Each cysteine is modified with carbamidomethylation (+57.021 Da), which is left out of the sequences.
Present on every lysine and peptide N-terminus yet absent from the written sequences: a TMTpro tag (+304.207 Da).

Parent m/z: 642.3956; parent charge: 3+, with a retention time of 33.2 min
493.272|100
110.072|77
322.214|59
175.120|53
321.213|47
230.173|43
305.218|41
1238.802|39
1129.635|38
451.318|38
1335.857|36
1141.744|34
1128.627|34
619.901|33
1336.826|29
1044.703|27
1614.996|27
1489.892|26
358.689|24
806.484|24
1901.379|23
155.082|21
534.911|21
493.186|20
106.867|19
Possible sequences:
* MGPPPPGGLPIKR 0.99
Modifications: only the fixed ones
Molecular formula: C76[13C]14H151N19[15N]4O20S
Calculated mass: 1924.1578 Da
Explained intensity: 42%
Cleavages seen: 7 of 12
Protein: Capping protein inhibiting regulator of actin like (Cracdl, E9Q3M9)
Residues: 134-146
Organism: Mus musculus
Peak labels:
m/z 175.120: y1
m/z 305.218: intact tag
m/z 493.272: b2
m/z 619.901: y9²⁺
m/z 1044.703: y7
m/z 1141.744: y8
m/z 1238.802: y9
m/z 1335.857: y10
m/z 1489.892: y12

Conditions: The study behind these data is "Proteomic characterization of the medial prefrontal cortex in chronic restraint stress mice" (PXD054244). Species of origin: Mus musculus. Chronic restraint stress was used to model depression in mice, and proteins of the medial prefrontal cortex were compared between stressed and control mice by TMT-labelled quantitative proteomics. Differential proteins were analysed for functional enrichment, pointing to synaptic function, autophagy and Wnt2b/beta-catenin signalling. The sample: material: medial prefrontal cortex. The protein sample was treated with trypsin for digestion. Recorded on Orbitrap Fusion Lumos.